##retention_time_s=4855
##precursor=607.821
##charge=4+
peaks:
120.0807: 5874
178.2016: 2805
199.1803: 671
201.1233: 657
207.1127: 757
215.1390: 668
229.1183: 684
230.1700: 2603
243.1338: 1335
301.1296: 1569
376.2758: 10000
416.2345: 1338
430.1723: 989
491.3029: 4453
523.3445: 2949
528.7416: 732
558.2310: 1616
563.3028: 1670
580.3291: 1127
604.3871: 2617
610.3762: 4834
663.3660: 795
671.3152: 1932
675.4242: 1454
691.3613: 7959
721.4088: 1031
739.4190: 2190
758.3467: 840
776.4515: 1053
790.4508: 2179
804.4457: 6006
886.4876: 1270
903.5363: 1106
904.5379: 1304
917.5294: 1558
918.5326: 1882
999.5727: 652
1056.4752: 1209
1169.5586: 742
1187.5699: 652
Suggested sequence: YHEQLSTQSLIELFESFK[+229.1629]
How sure: confident
Modifications: a TMT 6/10/11-plex tag on K18
Formula: C109[13C]4H171N24[15N]O34
Monoisotopic mass: 2427.2525 Da
Explained intensity: 52%
Bonds covered: 13 of 17
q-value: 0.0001
Observed mass: 2427.255 Da
Order not shown by the fragments: Y1-H2, T7-Q8, S9-L10, I11-E12
Peak annotations: 376.28 = y1+ | 120.08 = imm(F) | 610.38 = y3+ | 523.34 = y2+ | 230.17 = tag ion | 739.42 = y4+ | 671.32 = b5+ | 558.23 = b4+ | 301.13 = b2+ | 243.13 = internal-IE | 886.49 = y5+ | 1056.48 = b9-H2O+ | 721.41 = y10++ | 430.17 = b3+ | 758.35 = b6+ | 1169.56 = b10-H2O+ | 528.74 = b9-H2O++ | 215.14 = internal-IE-CO | 201.12 = internal-LS | 999.57 = y6+ | 1187.57 = b10+

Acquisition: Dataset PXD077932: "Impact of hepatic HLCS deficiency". The sample was sourced from Mus musculus. The sample: run type: fraction series; material: liver; genotype: Hlcs floxed; time: 24 h fasted; tmt mix: eGFP-injected control and iCre-injected Hlcs liver knockout; fraction: 10. The peptides come from proteins digested with trypsin. Which instrument and fragmentation? Orbitrap Fusion Lumos and HCD.